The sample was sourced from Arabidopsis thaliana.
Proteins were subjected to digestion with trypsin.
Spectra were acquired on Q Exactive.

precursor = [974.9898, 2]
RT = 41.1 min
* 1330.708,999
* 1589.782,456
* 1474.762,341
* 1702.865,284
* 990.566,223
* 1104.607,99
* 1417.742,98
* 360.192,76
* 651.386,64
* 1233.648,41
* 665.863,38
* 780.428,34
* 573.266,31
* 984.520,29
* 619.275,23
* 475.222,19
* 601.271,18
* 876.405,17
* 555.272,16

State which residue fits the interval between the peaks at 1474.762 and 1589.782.
They sit 115.020 apart, and that matches aspartate (D) (residue mass 115.027).

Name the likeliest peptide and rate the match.
M(+15.99)VLDGSPENPIEYITVR [99%]

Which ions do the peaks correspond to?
{"651.386": "y5", "780.428": "y6 +E", "990.566": "y8 +PI", "1104.607": "y9 +N", "1233.648": "y10 +E", "1330.708": "y11 +P", "665.863": "y11++", "1417.742": "y12 +S", "1474.762": "y13 +G", "1589.782": "y14 +D", "1702.865": "y15 +L", "360.192": "b3 +M(+15.99)VL", "475.222": "b4 +D", "619.275": "b6 +GS", "601.271": "b6-H2O"}

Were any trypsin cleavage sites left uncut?
Missed sites: 0.

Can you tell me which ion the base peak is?
At m/z 1330.708: y11, corresponding to the last 11 residues (PENPIEYITVR), charge 1+.

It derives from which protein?
D-3-phosphoglycerate dehydrogenase 3, chloroplastic (PGDH3, Q9LT69), residues 453 to 469; the same sequence is also encoded elsewhere (other genes: 2).